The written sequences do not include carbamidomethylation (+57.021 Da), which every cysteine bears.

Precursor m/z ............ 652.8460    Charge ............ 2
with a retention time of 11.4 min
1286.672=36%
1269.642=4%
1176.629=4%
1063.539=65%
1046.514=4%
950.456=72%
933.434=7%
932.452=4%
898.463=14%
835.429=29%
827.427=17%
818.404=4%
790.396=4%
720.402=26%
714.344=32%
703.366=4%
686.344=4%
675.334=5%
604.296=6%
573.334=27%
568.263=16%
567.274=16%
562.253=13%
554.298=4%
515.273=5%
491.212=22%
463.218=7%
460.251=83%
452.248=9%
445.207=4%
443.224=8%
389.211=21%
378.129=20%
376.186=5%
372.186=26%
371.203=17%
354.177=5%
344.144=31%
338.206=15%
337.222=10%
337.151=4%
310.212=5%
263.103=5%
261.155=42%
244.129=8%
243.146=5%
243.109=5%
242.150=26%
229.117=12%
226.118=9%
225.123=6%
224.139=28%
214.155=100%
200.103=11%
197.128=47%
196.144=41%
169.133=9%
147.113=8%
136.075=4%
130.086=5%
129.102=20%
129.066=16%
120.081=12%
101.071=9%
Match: QIVEDFIAQNK, moderate, 75%
Ions assigned:
1286.672=36% unassigned
1269.642=4% unassigned
1176.629=4% y10
1063.539=65% y9
1046.514=4% y9-NH3
950.456=72% unassigned
933.434=7% unassigned
932.452=4% unassigned
898.463=14% b8-H2O
835.429=29% y7
827.427=17% b7-H2O
818.404=4% y7-NH3
790.396=4% unassigned
720.402=26% y6
714.344=32% b6-H2O
703.366=4% unassigned
686.344=4% unassigned
675.334=5% unassigned
604.296=6% unassigned
573.334=27% y5
568.263=16% b5-NH3
567.274=16% b5-H2O
562.253=13% unassigned
554.298=4% unassigned
515.273=5% unassigned
491.212=22% internal VEDF
463.218=7% unassigned
460.251=83% y4
452.248=9% b4-H2O
445.207=4% unassigned
443.224=8% y4-NH3
389.211=21% y3
378.129=20% unassigned
376.186=5% internal DFI
372.186=26% y3-NH3
371.203=17% y3-H2O
354.177=5% unassigned
344.144=31% internal VED
338.206=15% unassigned
337.222=10% unassigned
337.151=4% unassigned
310.212=5% unassigned
263.103=5% internal DF
261.155=42% y2
244.129=8% y2-NH3
243.146=5% y2-H2O
243.109=5% internal QN
242.150=26% b2
229.117=12% internal VE
226.118=9% unassigned
225.123=6% b2-NH3
224.139=28% b2-H2O
214.155=100% a2
200.103=11% internal AQ
197.128=47% unassigned
196.144=41% unassigned
169.133=9% unassigned
147.113=8% y1
136.075=4% unassigned
130.086=5% y1-NH3
129.102=20% y1-H2O
129.066=16% unassigned
120.081=12% immonium F
101.071=9% a1

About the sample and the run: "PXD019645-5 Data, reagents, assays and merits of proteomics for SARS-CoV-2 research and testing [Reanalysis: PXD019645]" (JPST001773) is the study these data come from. Proteins were subjected to digestion with trypsin. Instrument of acquisition: Orbitrap Fusion Lumos.